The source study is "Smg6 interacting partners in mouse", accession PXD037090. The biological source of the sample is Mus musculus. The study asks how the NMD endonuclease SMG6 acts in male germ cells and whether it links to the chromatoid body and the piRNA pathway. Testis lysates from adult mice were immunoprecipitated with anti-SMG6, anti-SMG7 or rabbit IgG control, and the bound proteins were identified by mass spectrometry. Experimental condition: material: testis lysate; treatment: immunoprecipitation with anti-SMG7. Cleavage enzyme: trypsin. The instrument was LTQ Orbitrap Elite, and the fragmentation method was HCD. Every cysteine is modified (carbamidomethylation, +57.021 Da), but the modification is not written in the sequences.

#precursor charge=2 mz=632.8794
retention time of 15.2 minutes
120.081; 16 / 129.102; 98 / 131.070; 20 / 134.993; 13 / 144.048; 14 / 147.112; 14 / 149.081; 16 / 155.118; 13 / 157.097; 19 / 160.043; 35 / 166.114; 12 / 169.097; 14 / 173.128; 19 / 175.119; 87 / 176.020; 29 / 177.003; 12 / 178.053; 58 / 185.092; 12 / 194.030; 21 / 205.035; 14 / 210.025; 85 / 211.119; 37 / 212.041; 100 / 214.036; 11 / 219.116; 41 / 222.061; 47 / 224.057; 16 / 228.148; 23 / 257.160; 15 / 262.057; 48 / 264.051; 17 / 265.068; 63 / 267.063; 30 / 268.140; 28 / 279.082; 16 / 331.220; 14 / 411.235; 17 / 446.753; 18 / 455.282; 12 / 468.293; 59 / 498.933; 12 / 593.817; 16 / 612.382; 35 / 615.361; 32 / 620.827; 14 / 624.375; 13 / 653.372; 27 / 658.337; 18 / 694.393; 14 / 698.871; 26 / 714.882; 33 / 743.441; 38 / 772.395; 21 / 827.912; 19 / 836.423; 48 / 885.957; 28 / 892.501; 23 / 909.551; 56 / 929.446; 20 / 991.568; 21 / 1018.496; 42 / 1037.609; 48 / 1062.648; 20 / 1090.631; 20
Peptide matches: {"ARGAPSLPAAVVR": "near certain, 99%"}
Error: +2.4 ppm | Explained intensity: 26% | Protein match: Ras-associating and dilute domain-containing protein (Radil, Q69Z89) | Protein positions: 417-429
Peak assignments:
175.119	y1
211.119	b2-NH3
228.148	b2
257.160	y2-NH3
268.140	b3-NH3
411.235	b9++
446.753	b10++
455.282	y9++
612.382	y6
653.372	b7
892.501	b10
909.551	y9
991.568	b11
1037.609	y11
1062.648	a12
1090.631	b12